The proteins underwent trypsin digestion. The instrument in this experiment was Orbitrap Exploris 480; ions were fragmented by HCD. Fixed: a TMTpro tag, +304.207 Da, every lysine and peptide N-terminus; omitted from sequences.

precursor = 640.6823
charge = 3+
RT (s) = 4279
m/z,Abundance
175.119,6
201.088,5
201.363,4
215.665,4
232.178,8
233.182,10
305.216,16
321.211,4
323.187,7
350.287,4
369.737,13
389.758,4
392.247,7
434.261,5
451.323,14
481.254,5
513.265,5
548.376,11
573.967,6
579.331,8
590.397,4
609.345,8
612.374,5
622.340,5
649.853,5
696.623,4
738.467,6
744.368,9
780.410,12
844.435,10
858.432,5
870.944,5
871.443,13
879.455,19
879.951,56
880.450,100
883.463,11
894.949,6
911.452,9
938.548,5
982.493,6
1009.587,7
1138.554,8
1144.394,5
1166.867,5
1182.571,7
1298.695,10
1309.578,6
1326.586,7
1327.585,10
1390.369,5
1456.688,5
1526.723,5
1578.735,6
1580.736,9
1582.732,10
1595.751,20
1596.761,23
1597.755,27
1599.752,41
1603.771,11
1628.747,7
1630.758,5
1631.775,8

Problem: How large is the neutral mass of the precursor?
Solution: Neutral mass: 1919.025 Da; formula: (m/z − 1.00728) × 3.

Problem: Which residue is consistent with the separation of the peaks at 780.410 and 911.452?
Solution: Between the peaks lies a gap of 131.042, matching methionine (M), for which the residue mass is 131.040.

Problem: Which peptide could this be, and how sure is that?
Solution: STETGMAAEMRK - 99%

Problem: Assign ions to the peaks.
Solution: 305.216 [intact tag]; 369.737 [y3²⁺]; 392.247 [b1]; 434.261 [y4²⁺]; 451.323 [y1]; 590.397 [y2-NH3]; 622.340 [b3]; 649.853 [y9²⁺]; 738.467 [y3]; 780.410 [b5]; 883.463 [a6]; 911.452 [b6]; 938.548 [y5]; 982.493 [b7]; 1009.587 [y6]; 1182.571 [b9]; 1298.695 [y9]

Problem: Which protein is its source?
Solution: Regulating synaptic membrane exocytosis protein 1 (Rims1, Q99NE5), residues 1240 to 1251.

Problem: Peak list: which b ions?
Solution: b1, b3, b5, b6, b7 and b9.